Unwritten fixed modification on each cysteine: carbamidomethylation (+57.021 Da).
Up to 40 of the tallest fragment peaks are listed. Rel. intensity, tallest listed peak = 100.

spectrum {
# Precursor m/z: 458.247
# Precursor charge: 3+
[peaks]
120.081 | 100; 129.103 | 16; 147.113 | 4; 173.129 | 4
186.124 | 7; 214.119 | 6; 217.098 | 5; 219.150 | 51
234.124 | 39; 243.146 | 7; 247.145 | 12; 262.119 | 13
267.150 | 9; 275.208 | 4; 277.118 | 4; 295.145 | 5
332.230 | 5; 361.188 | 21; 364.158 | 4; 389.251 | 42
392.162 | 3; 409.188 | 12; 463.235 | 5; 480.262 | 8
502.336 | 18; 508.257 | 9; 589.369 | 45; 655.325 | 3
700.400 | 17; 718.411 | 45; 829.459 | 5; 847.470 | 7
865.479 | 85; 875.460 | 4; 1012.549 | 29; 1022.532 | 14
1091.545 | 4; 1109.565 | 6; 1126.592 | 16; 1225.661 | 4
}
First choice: FVNFFESLGGKK, probability 0.99
Modified residues: none
Molecular formula: C66H97N15O17
Measured neutral mass: 1371.719 Da
Labelled peaks:
* 120.081 = F immonium
* 129.103 = y1-H2O
* 147.113 = y1
* 186.124 = int. GK
* 214.119 = int. VN
* 219.150 = a2
* 234.124 = int. NF-CO
* 243.146 = int. GGK
* 247.145 = b2
* 262.119 = int. NF
* 267.150 = int. FF-CO
* 275.208 = y2
* 277.118 = int. FE
* 295.145 = int. FF
* 332.230 = y3
* 361.188 = b3
* 389.251 = y4
* 409.188 = int. NFF
* 480.262 = a4
* 502.336 = y5
* 508.257 = b4
* 589.369 = y6
* 655.325 = b5
* 700.400 = y7-H2O
* 718.411 = y7
* 847.470 = y8-H2O
* 865.479 = y8
* 1012.549 = y9
* 1109.565 = y10-NH3
* 1126.592 = y10
* 1225.661 = y11

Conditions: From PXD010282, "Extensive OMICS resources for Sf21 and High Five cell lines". The study covers Spodoptera frugiperda and Trichoplusia ni. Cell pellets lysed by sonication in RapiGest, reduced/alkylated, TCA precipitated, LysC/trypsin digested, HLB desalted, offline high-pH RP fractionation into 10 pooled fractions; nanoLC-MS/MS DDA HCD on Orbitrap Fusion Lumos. Sample conditions: strain: High Five; material: cells; extract: tryptic peptides, high pH reversed-phase prefractionated; method: MaxQuant Andromeda peak list, HCD FTMS. The digest was prepared with trypsin. The peak lists were processed by MaxQuant, which moves fragments of known charge to their 1+ m/z.